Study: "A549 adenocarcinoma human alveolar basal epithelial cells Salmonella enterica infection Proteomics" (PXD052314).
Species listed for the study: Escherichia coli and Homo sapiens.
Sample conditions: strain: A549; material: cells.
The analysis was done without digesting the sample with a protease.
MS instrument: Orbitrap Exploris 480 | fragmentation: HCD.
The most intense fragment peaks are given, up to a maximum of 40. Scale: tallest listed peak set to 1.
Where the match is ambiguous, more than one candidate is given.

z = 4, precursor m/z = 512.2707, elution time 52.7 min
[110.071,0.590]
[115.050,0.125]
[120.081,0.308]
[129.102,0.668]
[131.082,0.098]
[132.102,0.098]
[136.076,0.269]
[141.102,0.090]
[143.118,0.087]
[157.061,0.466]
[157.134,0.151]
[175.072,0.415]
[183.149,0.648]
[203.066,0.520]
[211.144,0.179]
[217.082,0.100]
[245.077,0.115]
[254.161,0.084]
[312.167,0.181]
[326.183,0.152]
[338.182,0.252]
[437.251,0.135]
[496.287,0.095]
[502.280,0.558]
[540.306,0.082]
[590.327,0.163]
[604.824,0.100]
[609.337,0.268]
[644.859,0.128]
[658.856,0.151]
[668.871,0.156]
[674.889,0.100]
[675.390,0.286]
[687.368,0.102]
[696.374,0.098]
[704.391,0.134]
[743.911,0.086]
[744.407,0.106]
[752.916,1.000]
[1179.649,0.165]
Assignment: SDEPIPAKELERGVAGAHGL
Probability: 0.90
Modifications: none
Formula: C88H144N26O30
Calculated mass: 2045.0542 Da
Error: -0.2 ppm
Cleavages seen: 8 of 19
Protein: Glyoxylate reductase/hydroxypyruvate reductase (GRHPR, Q9UBQ7)
Protein positions: 36-55
Neutral mass: 2045.054 Da
Peaks accounted for:
[110.071,0.590] H immonium
[115.050,0.125] ?
[120.081,0.308] ?
[129.102,0.668] ?
[131.082,0.098] ?
[132.102,0.098] y1
[136.076,0.269] ?
[141.102,0.090] ?
[143.118,0.087] ?
[157.061,0.466] ?
[157.134,0.151] ?
[175.072,0.415] a2
[183.149,0.648] PI-CO internal
[203.066,0.520] b2
[211.144,0.179] PI internal
[217.082,0.100] DE-CO internal
[245.077,0.115] DE internal
[254.161,0.084] ?
[312.167,0.181] ?
[326.183,0.152] y3
[338.182,0.252] ?
[437.251,0.135] ?
[496.287,0.095] ?
[502.280,0.558] y15 3+
[540.306,0.082] y11 2+
[590.327,0.163] ?
[604.824,0.100] y12 2+
[609.337,0.268] ?
[644.859,0.128] ?
[658.856,0.151] ?
[668.871,0.156] y13 2+
[674.889,0.100] ?
[675.390,0.286] ?
[687.368,0.102] ?
[696.374,0.098] ?
[704.391,0.134] y14 2+
[743.911,0.086] y15-H2O 2+
[744.407,0.106] y15-NH3 2+
[752.916,1.000] y15 2+
[1179.649,0.165] ?